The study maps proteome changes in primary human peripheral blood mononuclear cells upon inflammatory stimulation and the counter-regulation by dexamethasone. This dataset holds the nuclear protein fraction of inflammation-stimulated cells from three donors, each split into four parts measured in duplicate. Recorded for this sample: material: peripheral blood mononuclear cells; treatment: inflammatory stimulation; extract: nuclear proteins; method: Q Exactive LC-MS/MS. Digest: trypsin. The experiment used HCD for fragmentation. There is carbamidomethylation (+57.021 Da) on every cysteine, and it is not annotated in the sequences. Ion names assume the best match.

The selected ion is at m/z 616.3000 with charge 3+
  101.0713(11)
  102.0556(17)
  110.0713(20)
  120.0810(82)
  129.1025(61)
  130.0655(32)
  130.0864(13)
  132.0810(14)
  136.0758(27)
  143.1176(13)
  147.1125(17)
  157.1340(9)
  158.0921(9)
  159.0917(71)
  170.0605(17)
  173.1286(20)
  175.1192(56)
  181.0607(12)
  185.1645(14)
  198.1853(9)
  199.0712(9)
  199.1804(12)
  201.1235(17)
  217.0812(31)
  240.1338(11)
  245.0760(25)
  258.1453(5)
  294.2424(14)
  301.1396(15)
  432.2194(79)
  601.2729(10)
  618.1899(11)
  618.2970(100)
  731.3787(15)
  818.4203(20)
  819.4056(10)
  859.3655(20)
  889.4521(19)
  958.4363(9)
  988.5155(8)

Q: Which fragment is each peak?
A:
175.1192	y1 +R
432.2194	y4 +GAE
618.2970	y5 +W
731.3787	y6 +L
818.4203	y7 +S
889.4521	y8 +A
988.5155	y9 +V
245.0760	b2 +DE
618.1899	b5 +DEE
859.3655	b7 +KL
958.4363	b8 +V
158.0921	y1-NH3
601.2729	y5-NH3
301.1396	y5-NH3²⁺
217.0812	a2
173.1286	int. SL-CO
201.1235	int. SL
240.1338	int. EK-H2O
258.1453	int. EK
102.0556	imm(E)
159.0917	imm(W)

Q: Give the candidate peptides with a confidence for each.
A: DEDEEKLVASLWGAER - almost certain, 99%

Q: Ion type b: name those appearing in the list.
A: b2, b5, b7 and b8.

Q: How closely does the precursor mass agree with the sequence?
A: We calculate m/z 616.2988, so the error is +2.0 ppm.